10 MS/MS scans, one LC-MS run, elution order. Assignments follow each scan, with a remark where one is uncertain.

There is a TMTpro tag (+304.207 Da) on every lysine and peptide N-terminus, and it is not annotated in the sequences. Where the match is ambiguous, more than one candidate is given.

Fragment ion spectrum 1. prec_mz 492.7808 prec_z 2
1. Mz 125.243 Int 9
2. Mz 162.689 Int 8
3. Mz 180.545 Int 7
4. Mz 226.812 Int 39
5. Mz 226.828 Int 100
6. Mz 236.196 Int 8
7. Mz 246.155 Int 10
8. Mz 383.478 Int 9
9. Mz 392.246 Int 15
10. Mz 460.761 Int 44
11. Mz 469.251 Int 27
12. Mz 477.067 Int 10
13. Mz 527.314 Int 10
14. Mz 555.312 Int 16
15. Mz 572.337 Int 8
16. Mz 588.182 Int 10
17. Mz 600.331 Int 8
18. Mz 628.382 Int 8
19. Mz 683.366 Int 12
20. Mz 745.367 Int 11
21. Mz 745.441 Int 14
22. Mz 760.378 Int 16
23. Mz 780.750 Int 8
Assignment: no peptide assigned

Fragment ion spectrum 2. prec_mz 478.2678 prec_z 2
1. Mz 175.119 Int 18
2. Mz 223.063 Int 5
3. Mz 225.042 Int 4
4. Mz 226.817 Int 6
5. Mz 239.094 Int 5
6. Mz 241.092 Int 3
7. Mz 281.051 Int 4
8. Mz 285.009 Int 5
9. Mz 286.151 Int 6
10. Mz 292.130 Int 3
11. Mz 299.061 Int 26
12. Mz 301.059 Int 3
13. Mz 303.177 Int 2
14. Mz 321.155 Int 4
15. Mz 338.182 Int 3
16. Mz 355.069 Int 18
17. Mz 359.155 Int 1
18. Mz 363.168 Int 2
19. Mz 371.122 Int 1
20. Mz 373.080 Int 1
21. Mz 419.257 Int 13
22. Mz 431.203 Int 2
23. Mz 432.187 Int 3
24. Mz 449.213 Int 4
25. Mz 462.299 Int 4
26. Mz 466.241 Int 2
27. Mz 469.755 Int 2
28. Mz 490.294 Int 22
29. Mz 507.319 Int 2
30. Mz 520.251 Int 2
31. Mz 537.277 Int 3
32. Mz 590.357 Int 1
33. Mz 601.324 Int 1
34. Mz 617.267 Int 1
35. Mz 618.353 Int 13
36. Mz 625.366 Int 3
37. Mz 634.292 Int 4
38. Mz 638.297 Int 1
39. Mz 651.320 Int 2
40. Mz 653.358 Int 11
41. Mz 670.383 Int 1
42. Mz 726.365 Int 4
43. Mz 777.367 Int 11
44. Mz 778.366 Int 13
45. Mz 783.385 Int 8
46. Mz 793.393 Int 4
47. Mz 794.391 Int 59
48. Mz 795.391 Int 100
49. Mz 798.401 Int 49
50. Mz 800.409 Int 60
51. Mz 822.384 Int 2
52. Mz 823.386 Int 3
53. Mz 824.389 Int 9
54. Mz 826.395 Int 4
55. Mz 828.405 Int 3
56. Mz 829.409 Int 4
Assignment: no reliable match

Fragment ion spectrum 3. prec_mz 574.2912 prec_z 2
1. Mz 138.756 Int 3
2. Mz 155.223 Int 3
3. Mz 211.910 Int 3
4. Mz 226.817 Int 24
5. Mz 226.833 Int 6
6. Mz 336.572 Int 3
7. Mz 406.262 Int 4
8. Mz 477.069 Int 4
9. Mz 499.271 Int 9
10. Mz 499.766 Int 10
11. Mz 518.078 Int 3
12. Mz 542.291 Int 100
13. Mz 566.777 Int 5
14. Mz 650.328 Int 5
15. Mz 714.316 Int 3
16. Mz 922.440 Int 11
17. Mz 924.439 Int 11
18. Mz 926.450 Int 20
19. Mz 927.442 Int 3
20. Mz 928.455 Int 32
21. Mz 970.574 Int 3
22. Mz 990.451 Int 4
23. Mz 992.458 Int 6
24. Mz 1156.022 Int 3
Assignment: none found

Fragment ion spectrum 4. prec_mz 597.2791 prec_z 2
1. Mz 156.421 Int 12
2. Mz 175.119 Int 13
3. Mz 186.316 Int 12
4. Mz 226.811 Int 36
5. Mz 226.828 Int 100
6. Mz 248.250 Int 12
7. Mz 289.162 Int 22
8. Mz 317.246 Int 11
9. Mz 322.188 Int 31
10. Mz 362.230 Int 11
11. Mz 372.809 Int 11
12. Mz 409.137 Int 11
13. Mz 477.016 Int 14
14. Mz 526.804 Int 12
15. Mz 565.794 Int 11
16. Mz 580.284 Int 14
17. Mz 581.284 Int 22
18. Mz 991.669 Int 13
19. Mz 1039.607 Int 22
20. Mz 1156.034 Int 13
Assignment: none found

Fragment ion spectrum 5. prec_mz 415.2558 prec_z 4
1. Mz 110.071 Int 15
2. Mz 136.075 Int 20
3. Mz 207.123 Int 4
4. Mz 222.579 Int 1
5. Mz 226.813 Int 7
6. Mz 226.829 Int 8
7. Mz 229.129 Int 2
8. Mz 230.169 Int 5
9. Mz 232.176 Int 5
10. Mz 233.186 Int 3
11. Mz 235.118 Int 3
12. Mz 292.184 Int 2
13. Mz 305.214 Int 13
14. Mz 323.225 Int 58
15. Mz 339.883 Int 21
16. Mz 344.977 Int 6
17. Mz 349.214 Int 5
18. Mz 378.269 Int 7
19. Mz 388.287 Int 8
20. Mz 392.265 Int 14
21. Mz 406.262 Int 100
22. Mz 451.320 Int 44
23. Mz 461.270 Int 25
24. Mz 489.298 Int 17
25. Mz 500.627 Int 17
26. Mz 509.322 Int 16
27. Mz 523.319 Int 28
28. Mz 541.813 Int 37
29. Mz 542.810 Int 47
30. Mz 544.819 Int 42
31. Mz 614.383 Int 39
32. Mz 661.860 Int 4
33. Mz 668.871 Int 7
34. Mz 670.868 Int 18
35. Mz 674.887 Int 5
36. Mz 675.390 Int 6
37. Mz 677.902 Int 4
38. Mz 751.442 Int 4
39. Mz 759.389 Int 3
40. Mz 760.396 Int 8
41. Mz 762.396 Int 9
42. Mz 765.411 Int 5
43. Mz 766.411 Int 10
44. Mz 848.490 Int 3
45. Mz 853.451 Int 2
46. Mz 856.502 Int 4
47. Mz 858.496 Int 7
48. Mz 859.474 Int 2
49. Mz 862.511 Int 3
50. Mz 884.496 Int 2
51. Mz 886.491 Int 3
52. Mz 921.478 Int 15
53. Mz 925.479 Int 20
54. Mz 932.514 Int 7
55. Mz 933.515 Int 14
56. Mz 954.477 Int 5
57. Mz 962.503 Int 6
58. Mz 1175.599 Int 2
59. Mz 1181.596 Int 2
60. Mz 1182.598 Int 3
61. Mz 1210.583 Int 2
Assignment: no peptide assigned

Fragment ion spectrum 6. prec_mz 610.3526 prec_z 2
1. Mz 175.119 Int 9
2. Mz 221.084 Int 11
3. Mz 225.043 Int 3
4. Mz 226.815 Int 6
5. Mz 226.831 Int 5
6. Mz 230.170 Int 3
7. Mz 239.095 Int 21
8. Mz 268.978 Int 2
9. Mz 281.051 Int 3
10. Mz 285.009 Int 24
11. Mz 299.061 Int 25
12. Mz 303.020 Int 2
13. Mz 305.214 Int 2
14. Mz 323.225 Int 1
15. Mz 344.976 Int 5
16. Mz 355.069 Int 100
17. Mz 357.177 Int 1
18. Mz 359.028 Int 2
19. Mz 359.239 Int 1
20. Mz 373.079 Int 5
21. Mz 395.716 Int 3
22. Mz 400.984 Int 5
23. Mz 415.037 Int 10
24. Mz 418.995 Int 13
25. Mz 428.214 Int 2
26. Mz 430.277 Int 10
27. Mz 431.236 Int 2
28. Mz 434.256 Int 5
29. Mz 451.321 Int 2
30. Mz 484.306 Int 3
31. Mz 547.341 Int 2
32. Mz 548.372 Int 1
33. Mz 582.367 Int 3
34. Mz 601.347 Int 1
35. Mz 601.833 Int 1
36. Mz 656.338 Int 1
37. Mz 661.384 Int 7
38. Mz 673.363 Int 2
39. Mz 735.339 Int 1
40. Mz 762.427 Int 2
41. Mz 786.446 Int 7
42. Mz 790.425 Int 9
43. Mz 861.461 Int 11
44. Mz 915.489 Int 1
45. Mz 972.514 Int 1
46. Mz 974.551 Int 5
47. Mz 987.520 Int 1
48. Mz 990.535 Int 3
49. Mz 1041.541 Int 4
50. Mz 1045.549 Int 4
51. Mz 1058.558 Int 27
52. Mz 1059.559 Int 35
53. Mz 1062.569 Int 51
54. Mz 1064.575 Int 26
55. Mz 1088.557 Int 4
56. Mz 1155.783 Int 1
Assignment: EINEALAR, probability 0.90
Identified fragments: {"y1": 175.119, "cleaved tag": 305.214, "y3": 359.239, "y4": 430.277, "b1": 434.256, "b2": 547.341, "prec-18^2+": 601.347, "prec-17^2+": 601.833, "y6-17": 656.338, "b3": 661.384, "y6": 673.363, "a4": 762.427, "y7": 786.446, "b4": 790.425, "b5": 861.461, "b6": 974.551}

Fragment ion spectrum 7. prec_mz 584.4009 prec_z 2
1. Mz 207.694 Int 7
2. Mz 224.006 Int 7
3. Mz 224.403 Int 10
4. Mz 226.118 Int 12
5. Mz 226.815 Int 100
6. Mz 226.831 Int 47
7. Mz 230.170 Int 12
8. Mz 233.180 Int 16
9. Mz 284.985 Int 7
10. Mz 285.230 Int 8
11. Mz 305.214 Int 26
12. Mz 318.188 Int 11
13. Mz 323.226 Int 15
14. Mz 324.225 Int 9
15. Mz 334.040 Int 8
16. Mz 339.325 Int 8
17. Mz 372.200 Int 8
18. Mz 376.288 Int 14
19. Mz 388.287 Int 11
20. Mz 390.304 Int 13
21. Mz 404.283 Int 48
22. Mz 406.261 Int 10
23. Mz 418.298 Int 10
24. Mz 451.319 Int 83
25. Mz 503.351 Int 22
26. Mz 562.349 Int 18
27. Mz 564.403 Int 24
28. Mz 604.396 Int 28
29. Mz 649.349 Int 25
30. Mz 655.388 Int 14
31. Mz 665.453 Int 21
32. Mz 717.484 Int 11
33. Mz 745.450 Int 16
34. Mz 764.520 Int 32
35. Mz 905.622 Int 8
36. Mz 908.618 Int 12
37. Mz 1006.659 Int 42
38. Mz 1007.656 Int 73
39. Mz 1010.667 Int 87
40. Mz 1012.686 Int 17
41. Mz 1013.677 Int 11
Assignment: no peptide assigned

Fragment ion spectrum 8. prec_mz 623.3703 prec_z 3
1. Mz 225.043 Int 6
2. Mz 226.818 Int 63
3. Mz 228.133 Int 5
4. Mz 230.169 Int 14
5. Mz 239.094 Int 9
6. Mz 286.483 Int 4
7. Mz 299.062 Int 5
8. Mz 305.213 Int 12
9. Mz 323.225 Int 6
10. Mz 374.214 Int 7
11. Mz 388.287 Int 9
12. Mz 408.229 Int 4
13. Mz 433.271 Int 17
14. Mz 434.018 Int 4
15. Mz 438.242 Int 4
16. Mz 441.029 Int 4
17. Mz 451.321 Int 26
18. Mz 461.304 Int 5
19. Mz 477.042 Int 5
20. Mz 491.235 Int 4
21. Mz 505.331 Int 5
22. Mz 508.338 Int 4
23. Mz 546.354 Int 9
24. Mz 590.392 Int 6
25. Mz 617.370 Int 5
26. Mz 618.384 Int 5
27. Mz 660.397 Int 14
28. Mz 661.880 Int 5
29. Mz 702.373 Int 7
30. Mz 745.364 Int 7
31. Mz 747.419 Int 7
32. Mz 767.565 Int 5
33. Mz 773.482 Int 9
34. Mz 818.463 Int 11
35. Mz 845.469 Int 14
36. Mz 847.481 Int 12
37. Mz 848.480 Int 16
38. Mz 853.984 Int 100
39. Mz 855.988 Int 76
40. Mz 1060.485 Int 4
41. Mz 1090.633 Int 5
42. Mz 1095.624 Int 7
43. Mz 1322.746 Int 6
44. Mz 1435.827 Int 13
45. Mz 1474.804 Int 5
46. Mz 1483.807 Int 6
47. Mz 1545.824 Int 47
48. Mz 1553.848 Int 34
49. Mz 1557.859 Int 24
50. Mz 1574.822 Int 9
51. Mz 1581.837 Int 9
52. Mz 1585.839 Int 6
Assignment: QLNLTSNWKR, probability 0.70
Identified fragments: {"cleaved tag": 305.213, "b1": 433.271, "b2": 546.354, "y2-17": 590.392, "prec-18^3+": 617.370, "b3": 660.397, "y8^2+": 661.880, "b4": 773.482, "y6": 1095.624, "y8": 1322.746, "y9": 1435.827}

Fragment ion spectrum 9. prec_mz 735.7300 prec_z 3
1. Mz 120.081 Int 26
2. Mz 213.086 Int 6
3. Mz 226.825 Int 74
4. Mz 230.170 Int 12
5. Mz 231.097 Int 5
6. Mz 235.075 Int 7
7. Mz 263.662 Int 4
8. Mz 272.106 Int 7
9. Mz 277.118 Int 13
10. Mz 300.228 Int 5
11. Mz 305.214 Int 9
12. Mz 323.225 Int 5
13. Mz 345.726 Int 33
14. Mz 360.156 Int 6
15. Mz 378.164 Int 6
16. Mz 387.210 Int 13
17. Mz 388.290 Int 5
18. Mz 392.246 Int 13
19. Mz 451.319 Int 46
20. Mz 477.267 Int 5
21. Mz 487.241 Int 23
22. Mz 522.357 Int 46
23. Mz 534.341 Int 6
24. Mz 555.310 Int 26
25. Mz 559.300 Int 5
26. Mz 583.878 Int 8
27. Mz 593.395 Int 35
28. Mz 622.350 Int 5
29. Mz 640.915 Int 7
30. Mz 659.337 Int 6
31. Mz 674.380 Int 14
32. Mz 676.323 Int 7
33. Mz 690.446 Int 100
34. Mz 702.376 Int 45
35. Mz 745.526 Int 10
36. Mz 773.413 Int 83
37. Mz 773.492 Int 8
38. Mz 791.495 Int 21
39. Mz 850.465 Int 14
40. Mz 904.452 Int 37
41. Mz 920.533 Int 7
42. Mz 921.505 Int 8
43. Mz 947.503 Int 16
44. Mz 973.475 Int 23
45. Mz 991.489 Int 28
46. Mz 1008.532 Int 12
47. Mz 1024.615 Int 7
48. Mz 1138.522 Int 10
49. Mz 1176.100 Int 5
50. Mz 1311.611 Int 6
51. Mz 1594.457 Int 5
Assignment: none found
Seems to contain ions of: SYFAMSM[+15.9949]FETPAAK, charge 3, m/z 735.71; its peaks: y1 451.319, y2 522.357, b2 555.310, y3 593.395, y4 690.446, b3 702.376, b4 773.413, y5 791.495, b5 904.452, y6 920.533, b6 991.489, b7 1138.522

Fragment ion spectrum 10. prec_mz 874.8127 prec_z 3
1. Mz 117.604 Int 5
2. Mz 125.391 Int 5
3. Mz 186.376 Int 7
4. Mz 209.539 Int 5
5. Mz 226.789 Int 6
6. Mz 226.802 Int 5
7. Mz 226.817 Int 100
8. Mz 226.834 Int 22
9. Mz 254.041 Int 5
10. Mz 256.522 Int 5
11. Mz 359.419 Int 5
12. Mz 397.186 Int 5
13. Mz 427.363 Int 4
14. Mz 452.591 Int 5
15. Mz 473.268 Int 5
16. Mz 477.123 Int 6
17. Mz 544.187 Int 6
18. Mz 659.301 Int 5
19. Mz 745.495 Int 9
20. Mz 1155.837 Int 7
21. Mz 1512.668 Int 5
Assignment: no reliable match

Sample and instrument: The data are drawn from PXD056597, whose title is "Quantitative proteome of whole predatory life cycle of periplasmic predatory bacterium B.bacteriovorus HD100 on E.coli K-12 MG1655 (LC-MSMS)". Sample origin: Bdellovibrio bacteriovorus HD100. Conditions of this sample: strain: HD100 and K-12 MG1655; material: cell pellet; genotype: wild type; medium: Ca/HEPES buffer. The peptides result from digestion with trypsin. Instrument for these spectra: Orbitrap Fusion Lumos.